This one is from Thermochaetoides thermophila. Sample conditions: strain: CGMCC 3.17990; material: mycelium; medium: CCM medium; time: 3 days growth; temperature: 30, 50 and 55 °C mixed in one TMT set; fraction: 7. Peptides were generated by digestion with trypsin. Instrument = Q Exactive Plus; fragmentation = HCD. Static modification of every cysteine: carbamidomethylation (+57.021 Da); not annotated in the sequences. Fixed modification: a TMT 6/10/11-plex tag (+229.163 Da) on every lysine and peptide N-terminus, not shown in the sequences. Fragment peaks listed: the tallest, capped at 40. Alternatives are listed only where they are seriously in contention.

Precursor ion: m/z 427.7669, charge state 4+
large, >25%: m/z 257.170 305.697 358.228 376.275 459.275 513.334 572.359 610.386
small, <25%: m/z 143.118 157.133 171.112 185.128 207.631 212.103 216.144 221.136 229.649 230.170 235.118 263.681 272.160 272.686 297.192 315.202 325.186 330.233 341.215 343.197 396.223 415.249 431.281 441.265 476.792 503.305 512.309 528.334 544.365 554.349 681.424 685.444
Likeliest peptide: QTILATGIAPHK - confident, 99%
Modifications: only the fixed ones; Elemental formula: C72[13C]8H136N18[15N]2O20; Calculated monoisotopic mass: 1707.0449 Da; Mass error: -3.7 ppm; Explained intensity: 87%; Cleavages seen: 9 of 11; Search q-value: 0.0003; Protein match: Catalase-peroxidase (katG, G0SFS6); Position in protein: 448-459; Taxon: Chaetomium thermophilum; Precursor neutral mass: 1707.038 Da; Residues the ladder does not order: T6-I8
Assigned peaks: 376.275 [y1]; 513.334 [y2]; 257.170 [y2(2+)]; 610.386 [y3]; 305.697 [y3(2+)]; 681.424 [y4]; 341.215 [y4(2+)]; 476.792 [y7(2+)]; 512.309 [y8(2+)]; 358.228 [b1]; 459.275 [b2]; 572.359 [b3]; 685.444 [b4]; 503.305 [y8-H2O(2+)]; 441.265 [b2-H2O]; 554.349 [b3-H2O]; 330.233 [a1]; 431.281 [a2]; 544.365 [a3]; 143.118 [int. GI-CO]; 157.133 [int. LA-CO]; 171.112 [int. GI]; 185.128 [int. LA]; 235.118 [int. PH]; 272.160 [int. TGI]; 343.197 [int. LATG]; 230.170 [cleaved tag]